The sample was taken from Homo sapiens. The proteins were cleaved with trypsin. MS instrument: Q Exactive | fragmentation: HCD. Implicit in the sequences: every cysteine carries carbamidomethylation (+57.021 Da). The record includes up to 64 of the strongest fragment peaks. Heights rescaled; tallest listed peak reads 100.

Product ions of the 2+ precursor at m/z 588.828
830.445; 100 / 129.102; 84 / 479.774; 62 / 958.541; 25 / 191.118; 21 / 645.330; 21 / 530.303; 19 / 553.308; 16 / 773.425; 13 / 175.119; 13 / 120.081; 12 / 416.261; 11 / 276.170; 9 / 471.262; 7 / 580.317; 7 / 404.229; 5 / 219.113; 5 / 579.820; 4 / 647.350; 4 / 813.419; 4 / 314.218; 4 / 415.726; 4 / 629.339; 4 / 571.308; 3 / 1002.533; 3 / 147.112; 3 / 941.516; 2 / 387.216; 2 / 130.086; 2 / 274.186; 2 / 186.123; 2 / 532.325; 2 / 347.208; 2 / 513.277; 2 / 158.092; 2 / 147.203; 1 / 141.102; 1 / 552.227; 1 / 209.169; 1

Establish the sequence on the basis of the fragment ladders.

Neutral mass 1175.641 Da (precursor m/z 588.828, 2+).

y ladder from the C-terminus, baseline water + proton = 19.018:
y1 175.119: +156.101 = R
y2 274.186: +99.067 = V
y4 530.303: +256.117 = maybe Q + Q
y5 645.330: +115.027 = D
y6 773.425: +128.095 = K
y7 830.445: +57.020 = G
y8 958.541: +128.096 = K
Subtract the last y ion from the whole peptide (MH+): 218.11 = a mass that would fit A + F

b-ion ladder, read starting at the N-terminus, from a single proton (1.007):
b2 219.113: +218.106 = a mass that would fit A + F
b3 347.208: +128.095 = K
b4 404.229: +57.021 = G
b5 532.325: +128.096 = K
b6 647.350: +115.025 = D
b 1002.533: +355.183 = a gap, not read here
Step from the final b ion to the whole peptide (MH+ - H2O): 156.11 = R

Putting the steps together: [gap 218.106]KGKD[gap 256.117]VR. This is not a full sequence.

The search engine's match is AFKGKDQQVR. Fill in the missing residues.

218.106 = AF (calculated 218.106)
256.117 = QQ (calculated 256.117)
Calculated mass 1175.641 Da; observed 1175.641 Da.

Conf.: high
Explained peaks: 175.119 y1 | 274.186 y2 | 530.303 y4 | 645.330 y5 | 773.425 y6 | 387.216 y6^2 | 830.445 y7 | 415.726 y7^2 | 958.541 y8 | 479.774 y8^2 | 553.308 y9^2 | 219.113 b2 | 347.208 b3 | 404.229 b4 | 532.325 b5 | 647.350 b6 | 1002.533 b9 | 158.092 y1-NH3 | 513.277 y4-NH3 | 813.419 y7-NH3 | 941.516 y8-NH3 | 471.262 y8-NH3^2 | 629.339 b6-H2O | 191.118 a2 | 579.820 p-H2O^2 | 580.317 p-NH3^2 | 186.123 int KG | 276.170 int FK | 314.218 int KGK | 120.081 immonium F